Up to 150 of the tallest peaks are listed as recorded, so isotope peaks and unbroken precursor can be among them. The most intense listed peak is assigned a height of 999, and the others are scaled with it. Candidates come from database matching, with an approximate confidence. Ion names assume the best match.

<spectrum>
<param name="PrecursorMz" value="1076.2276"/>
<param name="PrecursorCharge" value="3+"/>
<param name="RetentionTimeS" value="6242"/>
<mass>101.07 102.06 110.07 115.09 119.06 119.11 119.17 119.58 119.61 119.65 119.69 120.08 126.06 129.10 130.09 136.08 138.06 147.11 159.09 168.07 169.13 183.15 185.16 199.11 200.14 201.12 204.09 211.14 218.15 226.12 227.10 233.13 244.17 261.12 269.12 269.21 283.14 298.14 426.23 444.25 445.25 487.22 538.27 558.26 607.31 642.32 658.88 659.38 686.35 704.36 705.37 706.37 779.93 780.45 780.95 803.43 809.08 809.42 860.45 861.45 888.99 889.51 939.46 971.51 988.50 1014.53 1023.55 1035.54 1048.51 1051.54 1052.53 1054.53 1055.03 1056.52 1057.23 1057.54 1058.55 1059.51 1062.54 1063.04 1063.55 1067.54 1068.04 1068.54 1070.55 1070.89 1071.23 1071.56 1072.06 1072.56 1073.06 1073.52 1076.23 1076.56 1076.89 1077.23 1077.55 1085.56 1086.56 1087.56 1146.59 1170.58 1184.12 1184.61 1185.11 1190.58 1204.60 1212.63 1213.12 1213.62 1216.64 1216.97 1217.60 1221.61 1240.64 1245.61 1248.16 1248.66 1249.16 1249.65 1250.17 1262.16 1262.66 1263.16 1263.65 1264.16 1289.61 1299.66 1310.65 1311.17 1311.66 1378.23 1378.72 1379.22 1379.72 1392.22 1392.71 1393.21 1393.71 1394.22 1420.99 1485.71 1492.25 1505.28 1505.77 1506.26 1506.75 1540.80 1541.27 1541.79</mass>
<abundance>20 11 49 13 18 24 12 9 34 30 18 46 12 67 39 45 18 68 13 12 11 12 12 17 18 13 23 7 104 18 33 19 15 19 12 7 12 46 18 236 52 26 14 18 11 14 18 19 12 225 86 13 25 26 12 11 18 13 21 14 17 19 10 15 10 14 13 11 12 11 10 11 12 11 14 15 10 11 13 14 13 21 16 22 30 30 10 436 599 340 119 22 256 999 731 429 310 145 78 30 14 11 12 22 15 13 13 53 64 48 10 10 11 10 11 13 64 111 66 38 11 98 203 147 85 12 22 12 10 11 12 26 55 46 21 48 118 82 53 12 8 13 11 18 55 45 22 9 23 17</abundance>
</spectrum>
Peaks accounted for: imm. Q (101.07), imm. E (102.06), imm. F (120.08), y1-H2O (129.10), y1-NH3 (130.09), imm. Y (136.08), y1 (147.11), a2 (185.16), int. PE-CO (199.11), y2-H2O (200.14), y2-NH3 (201.12), y2 (218.15), int. PQ (226.12), int. PE (227.10), int. PY-CO (233.13), int. PY (261.12), int. PQG (283.14), int. PEA (298.14), y4-H2O (426.23), y4 (444.25), y4 isotope (445.25), int. PYPEA (558.26), y5 (607.31), int. PQGVPY (642.32), b11++ (658.88), b11++ isotope (659.38), y6-H2O (686.35), y6 (704.36), y6 isotope (705.37), y6 2nd isotope (706.37), b13++ (779.93), y7 (803.43), y8 (860.45), y8 isotope (861.45), b15++ (888.99), y9 (988.50), y10-H2O (1067.54), y10-H2O isotope (1068.54), precursor-NH3+++ (1070.55), b18++ (1071.56), b18++ isotope (1072.06), b18++ 2nd isotope (1072.56), b18++ 3rd isotope (1073.06), precursor+++ (1076.23), y10 (1085.56), y10 isotope (1086.56), y10 2nd isotope (1087.56), b20++ (1184.12), b21++ (1212.63), b21++ isotope (1213.12), b21++ 2nd isotope (1213.62), b22++ (1262.16), b22++ isotope (1262.66), b22++ 2nd isotope (1263.16), b22++ 3rd isotope (1263.65), b24++ (1392.22), b24++ isotope (1392.71), b24++ 2nd isotope (1393.21), b24++ 3rd isotope (1393.71), b26++ (1505.28), b27++ (1540.80)
Sequence: VLTFLRRGPFELEAFYSDPQGVPYPEAK
Probability: 90%
Runners-up: -
PTMs: none
Chemical formula: C152H224N36O42
Calculated monoisotopic mass: 3225.6499 Da
Share of listed intensity explained: 52%
Organism: Mus musculus
Order taken from the database: V1-E11, L12-E13, A14-F15, Y16-D18, P25-E26

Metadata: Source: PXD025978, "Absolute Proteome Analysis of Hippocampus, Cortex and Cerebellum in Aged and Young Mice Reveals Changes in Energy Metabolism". Species: Mus musculus. The digest was prepared with trypsin. Spectra from Q Exactive HF, fragmentation method HCD.